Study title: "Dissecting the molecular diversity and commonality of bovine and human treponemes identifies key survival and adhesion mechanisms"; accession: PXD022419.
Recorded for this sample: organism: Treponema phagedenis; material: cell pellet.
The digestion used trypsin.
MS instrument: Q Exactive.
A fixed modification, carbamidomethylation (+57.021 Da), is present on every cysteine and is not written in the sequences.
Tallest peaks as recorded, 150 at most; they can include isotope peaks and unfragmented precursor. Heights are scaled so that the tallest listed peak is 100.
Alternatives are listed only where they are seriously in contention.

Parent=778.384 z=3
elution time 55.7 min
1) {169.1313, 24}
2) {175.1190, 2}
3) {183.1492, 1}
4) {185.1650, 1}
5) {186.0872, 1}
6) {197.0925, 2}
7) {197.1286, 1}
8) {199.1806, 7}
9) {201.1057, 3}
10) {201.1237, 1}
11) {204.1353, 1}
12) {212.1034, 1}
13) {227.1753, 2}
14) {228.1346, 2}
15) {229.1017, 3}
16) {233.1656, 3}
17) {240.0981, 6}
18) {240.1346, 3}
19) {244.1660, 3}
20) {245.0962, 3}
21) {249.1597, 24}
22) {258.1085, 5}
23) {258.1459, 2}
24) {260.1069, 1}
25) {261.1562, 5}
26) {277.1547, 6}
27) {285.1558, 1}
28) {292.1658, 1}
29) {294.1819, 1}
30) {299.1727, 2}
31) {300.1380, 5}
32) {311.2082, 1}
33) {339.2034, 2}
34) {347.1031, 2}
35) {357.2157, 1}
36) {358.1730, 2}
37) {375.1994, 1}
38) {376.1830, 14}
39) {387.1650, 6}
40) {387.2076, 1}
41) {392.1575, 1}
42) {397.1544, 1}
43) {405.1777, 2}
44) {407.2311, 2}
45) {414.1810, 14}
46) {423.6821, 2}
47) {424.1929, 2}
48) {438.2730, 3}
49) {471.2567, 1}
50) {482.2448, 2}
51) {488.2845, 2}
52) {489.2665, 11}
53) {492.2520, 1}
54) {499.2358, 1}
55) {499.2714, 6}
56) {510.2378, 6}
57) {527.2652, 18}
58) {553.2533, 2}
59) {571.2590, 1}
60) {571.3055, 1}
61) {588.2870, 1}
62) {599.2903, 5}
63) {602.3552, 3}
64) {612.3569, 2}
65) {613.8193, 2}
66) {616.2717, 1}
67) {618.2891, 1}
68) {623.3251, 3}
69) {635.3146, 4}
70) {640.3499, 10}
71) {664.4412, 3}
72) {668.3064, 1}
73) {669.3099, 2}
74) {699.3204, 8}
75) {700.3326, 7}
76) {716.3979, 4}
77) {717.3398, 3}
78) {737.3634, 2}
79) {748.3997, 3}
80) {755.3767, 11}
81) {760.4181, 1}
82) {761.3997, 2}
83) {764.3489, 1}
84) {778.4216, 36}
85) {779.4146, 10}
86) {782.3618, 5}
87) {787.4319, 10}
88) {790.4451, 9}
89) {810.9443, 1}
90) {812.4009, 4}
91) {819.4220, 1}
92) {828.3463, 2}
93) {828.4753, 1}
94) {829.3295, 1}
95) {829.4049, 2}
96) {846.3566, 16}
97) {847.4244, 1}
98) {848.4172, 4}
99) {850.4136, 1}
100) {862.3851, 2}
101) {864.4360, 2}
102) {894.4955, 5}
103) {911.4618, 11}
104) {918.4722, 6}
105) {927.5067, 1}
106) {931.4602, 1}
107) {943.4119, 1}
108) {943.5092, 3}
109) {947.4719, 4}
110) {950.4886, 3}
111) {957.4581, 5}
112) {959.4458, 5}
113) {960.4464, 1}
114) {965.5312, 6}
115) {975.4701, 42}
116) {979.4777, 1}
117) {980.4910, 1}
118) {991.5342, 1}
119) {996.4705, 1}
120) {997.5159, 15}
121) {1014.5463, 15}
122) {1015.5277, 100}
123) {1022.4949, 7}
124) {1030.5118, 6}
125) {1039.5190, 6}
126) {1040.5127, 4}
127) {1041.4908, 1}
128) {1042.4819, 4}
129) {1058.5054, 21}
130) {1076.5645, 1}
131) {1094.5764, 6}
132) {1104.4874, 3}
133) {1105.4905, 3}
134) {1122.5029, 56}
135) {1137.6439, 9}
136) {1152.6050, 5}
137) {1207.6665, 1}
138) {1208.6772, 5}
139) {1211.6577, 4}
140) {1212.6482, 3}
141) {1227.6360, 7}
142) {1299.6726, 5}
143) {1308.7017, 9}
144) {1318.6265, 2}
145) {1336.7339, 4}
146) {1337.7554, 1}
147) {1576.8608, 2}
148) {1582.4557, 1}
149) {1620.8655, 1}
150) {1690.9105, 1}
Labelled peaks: 186.09 -> internal-AN | 197.13 -> internal-PV | 199.18 -> internal-II-CO | 201.11 -> internal-PM-CO | 204.14 -> y2 | 227.18 -> internal-II | 228.13 -> internal-NI | 229.10 -> internal-PM | 245.10 -> internal-M(ox)P | 249.16 -> a2 | 261.16 -> y3 | 277.15 -> b2 | 294.18 -> internal-PVP | 299.17 -> internal-ANI | 300.14 -> internal-PMA | 358.17 -> y4-H2O | 376.18 -> y4 | 414.18 -> internal-PMAN | 489.27 -> y5 | 527.27 -> internal-PMANI | 599.29 -> b6 | 602.36 -> y6 | 640.35 -> internal-PMANII | 716.40 -> y7 | 787.43 -> y8 | 829.40 -> b8-H2O | 918.47 -> y9 | 947.47 -> a9 | 957.46 -> b9-H2O | 975.47 -> b9 | 979.48 -> b18²⁺ | 1015.53 -> y10 | 1058.51 -> b10-CH4SO | 1104.49 -> b10-H2O | 1105.49 -> b10-H2O iso1 | 1122.50 -> b10 | 1211.66 -> y12 | 1318.63 -> b12
Peptide call: YLGGAHTFQM(ox)PVPMANIIN(deam)GGK 99%
PTMs: oxidation on M10 and deamidation on N19
Elemental formula: C104H161N27O30S2
Matched intensity: 49%
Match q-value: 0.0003
Protein: Enolase (eno, A0AAE6M6D2)
Measured neutral mass: 2332.130 Da
Order not fixed by the main ion series: Y1-L2, G3-H6, T7-Q9, P11-V12, G21-K22